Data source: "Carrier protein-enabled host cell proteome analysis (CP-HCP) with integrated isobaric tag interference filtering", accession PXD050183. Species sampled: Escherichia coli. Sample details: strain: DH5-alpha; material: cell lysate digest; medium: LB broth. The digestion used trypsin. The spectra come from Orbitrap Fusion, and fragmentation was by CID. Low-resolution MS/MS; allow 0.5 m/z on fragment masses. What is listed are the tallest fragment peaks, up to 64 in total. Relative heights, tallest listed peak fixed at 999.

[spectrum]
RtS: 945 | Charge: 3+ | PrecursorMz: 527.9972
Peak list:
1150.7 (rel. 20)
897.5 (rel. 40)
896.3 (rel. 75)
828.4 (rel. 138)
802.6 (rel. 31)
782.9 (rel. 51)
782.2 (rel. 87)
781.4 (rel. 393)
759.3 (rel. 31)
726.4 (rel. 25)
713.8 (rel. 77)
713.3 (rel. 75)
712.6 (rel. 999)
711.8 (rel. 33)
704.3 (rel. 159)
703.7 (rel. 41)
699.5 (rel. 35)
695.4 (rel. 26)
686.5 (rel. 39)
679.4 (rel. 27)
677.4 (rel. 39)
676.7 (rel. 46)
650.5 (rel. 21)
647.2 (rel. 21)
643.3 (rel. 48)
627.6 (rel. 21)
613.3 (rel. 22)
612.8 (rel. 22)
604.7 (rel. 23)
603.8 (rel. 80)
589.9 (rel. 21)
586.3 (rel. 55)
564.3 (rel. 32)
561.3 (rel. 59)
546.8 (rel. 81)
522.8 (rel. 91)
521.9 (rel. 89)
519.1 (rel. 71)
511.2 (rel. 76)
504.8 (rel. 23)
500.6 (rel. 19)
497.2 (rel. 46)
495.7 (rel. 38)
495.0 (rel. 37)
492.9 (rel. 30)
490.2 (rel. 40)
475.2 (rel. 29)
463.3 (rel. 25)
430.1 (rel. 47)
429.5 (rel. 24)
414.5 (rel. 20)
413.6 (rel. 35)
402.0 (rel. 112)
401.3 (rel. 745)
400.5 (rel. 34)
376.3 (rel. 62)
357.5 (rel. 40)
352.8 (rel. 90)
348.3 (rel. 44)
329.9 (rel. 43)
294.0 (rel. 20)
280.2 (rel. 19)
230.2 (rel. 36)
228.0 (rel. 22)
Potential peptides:
- [TMT6plex]-K[TMT6plex]VN[Deamidated]GYANK[TMT6plex]	high, 98%
Mods: a TMT 6/10/11-plex tag on the N-terminus, a TMT 6/10/11-plex tag on K1, deamidation on N3 and a TMT 6/10/11-plex tag on K8
Chemical formula: C63[13C]12H123N14[15N]3O19
Calculated mass: 1580.9495 Da
Intensity explained: 36%
Backbone bonds with an ion: 5 of 7
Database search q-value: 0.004
Taxon: Escherichia coli
Neutral mass: 1580.970 Da
Stretches of unproven order: K1-V2, G4-Y5
Peak annotations: b3++ 401.3; y5 781.4; precursor-H2O+++ 521.9; y5 iso1 782.2; b6++ 546.8; b7++ 603.8; y6 896.3; y1 376.3; y3 561.3; y2 490.2; y6 iso1 897.5; b2 686.5